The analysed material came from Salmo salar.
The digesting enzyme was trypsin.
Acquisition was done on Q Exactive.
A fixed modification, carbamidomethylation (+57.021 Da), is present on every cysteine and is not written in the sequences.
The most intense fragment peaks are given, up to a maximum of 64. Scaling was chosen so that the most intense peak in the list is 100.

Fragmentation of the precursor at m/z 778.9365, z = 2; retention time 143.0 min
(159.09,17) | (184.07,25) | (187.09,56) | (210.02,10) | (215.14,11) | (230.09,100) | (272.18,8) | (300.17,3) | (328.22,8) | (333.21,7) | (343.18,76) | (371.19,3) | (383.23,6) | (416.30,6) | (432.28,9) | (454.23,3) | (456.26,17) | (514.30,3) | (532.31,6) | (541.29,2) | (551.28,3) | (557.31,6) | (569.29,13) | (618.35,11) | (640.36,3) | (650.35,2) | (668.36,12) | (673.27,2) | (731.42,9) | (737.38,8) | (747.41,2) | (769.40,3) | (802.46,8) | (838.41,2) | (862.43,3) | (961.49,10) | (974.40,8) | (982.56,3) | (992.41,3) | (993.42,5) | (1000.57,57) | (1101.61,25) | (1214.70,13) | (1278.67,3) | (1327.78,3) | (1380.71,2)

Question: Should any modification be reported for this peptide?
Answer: Yes, this peptide carries carbamylation on the N-terminus.

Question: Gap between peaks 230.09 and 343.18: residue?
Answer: Subtraction gives 113.09, which matches the residue mass of leucine or isoleucine (L/I) (113.08).

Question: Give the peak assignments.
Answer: y3 +SVK 333.21, y4 +V 432.28, y6 +GE 618.35, y7 +L 731.42, y8 +A 802.46, y10 +PT 1000.57, y11 +T 1101.61, y12 +L 1214.70, y13 +I 1327.78, b1 +[Carbamyl]-W 230.09, b2 +I 343.18, b3 +L 456.26, b4 +T 557.31, y10-H2O 982.56, int. LT 215.14, int. ILT 328.22, int. TPTA 371.19, int. PTAL 383.23, int. PTALGE 569.29, immonium W 159.09

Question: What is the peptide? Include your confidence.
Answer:
  [Carbamyl]-WILTPTALGEVSVK (confidence 0.90)

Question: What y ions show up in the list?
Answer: y3, y4, y6, y7, y8, y10, y11, y12 and y13.

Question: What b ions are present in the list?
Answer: b1, b2, b3 and b4.